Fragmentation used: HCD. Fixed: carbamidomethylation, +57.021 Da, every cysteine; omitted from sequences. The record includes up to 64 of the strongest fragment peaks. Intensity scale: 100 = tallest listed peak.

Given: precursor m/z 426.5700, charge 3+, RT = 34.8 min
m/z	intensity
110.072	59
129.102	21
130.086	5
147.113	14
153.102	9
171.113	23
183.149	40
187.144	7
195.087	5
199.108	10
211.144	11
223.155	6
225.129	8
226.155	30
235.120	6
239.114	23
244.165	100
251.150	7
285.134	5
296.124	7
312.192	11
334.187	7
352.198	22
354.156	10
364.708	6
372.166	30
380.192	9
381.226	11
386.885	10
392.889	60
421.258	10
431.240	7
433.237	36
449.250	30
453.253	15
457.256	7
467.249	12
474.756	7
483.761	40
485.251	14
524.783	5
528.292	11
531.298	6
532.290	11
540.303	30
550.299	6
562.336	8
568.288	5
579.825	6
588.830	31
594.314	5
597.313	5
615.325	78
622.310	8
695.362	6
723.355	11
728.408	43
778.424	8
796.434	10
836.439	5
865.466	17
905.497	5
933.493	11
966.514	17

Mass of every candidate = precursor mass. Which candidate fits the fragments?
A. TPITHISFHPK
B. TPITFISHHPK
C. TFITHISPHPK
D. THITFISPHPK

A
Matches (b and y ions) = 16 for A, 12 for B, 5 for C and 8 for D.

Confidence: 99%
Annotated peaks: [(110.072, "imm H"), (129.102, "y1-H2O"), (130.086, "y1-NH3"), (147.113, "y1"), (171.113, "a2"), (183.149, "internal-PI-CO"), (199.108, "b2"), (211.144, "internal-PI"), (223.155, "internal-HI-CO"), (226.155, "y2-H2O"), (235.120, "internal-HP"), (239.114, "internal-TH"), (244.165, "y2"), (251.150, "internal-HI"), (285.134, "internal-FH"), (312.192, "b3"), (334.187, "internal-ITH-H2O"), (352.198, "internal-ITH"), (354.156, "internal-SFH-H2O"), (364.708, "y6^2"), (372.166, "internal-SFH"), (381.226, "y3"), (392.889, "y10^3"), (433.237, "y7^2"), (449.250, "internal-PITH"), (474.756, "y8-H2O^2"), (483.761, "y8^2"), (485.251, "internal-HISF"), (528.292, "y4"), (531.298, "y9-H2O^2"), (532.290, "b5-H2O"), (540.303, "y9^2"), (550.299, "b5"), (562.336, "internal-PITHI"), (579.825, "y10-H2O^2"), (588.830, "y10^2"), (597.313, "y5-H2O"), (615.325, "y5"), (728.408, "y6"), (865.466, "y7"), (966.514, "y8")]